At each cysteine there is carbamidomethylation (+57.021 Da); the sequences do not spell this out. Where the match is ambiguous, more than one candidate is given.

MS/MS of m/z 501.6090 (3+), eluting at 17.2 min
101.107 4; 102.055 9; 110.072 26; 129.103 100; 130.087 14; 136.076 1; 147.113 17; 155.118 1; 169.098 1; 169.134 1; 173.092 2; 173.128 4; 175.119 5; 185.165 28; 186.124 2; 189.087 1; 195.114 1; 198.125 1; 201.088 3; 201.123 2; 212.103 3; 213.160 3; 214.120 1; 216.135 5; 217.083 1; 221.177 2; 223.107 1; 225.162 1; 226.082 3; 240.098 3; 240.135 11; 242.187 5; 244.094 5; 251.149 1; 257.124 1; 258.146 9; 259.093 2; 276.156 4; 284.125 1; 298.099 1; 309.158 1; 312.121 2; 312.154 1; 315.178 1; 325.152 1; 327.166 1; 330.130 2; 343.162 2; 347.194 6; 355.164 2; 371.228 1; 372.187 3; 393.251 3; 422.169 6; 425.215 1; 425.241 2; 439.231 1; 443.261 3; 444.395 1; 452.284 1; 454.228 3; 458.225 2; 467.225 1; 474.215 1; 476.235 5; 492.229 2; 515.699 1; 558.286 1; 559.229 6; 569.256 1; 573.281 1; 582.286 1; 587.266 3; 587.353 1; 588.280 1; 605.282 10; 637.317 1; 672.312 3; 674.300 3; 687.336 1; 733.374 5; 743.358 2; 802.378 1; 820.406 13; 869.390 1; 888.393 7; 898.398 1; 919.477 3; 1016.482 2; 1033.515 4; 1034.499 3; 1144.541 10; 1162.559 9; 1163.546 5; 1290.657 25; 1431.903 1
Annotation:
147.113  y(1) +K
276.156  y(2) +E
347.194  y(3) +A
476.235  y(4) +E
605.282  y(5) +E
733.374  y(6) +K
820.406  y(7) +S
919.477  y(8) +V
1033.515  y(9) +N
1162.559  y(10) +E
1290.657  y(11) +K
213.160  b(2) +VL
129.103  y(1)-H2O
130.087  y(1)-NH3
258.146  y(2)-H2O
458.225  y(4)-H2O
587.266  y(5)-H2O
1016.482  y(9)-NH3
1144.541  y(10)-H2O
637.317  y(11)-NH3++
452.284  b(4)-H2O
185.165  a(2)
312.121  internal-EEA-H2O
325.152  internal-ENV-H2O
330.130  internal-EEA
343.162  internal-ENV
371.228  internal-LKE
372.187  internal-KEN
101.107  imm. K
102.055  imm. E
Top hit: VLKENVSKEEAEK (0.99)
Theoretical neutral mass: 1501.7988 Da
Error: +4.2 ppm
Matched intensity: 63%
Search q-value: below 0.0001
Protein match: Large ribosomal subunit protein bL12 (rplL, A0AA87NPY7)
Residues: 102-114
Precursor neutral mass: 1501.805 Da

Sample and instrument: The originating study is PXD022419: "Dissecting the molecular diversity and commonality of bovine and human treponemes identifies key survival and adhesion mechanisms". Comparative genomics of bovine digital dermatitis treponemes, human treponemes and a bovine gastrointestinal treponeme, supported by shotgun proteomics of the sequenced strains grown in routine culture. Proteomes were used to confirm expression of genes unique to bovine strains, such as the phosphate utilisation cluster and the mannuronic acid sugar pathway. Conditions of this sample: material: cell pellet. The proteins had been digested by trypsin. Instrument: Q Exactive.